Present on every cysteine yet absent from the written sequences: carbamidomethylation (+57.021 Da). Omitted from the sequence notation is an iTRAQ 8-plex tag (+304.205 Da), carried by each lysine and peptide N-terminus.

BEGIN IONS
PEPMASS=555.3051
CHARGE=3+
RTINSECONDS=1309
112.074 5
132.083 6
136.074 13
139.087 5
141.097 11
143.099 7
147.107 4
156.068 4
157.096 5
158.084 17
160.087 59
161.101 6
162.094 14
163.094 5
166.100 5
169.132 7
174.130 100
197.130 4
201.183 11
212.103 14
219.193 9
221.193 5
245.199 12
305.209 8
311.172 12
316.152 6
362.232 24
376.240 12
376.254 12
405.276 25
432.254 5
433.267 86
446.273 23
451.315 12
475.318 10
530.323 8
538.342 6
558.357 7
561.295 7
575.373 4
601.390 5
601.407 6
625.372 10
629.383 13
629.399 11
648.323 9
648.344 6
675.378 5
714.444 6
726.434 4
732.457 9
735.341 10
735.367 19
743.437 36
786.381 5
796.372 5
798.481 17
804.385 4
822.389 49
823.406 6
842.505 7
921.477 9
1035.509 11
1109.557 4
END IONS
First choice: GAPVNVSSSDLTGR [0.90]
Formula: C62[13C]7H118N21[15N]O25
Mass error: +5.5 ppm
Matched intensity: 40%
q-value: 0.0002
From protein: Casein kinase I isoform delta (Csnk1d, Q9DC28)
Order not shown by the fragments: L11-R14
Labelled peaks: 433.267 b2 | 822.389 y8 | 743.437 b5 | 405.276 a2 | 362.232 b1 | 446.273 y4 | 735.367 y7 | 311.172 int PVN | 629.399 b4 | 1035.509 y10 | 921.477 y9 | 648.323 y6 | 530.323 b3 | 842.505 b6 | 561.295 y5 | 316.152 y6-NH3++ | 804.385 y8-H2O

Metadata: Sampled organism(s): Mus musculus. Cell pellets after 24 h inhibitor or DMSO treatment; tryptic digestion, iTRAQ 8-plex labelling, peptide fractionation, LC-MS/MS on TripleTOF 5600, quantification with ProteinPilot. Recorded for this sample: material: cultured fibroblast cells; time: 24 h treatment; medium: DMEM with 10% fetal bovine serum; mixed in run: normal NIH-3T3 and Ras-transformed NIH-3T3 cells treated with vehicle (DMSO), geldanamycin, PU-H71 or pochoxime A. The peptides result from digestion with trypsin. MS instrument: TripleTOF 5600.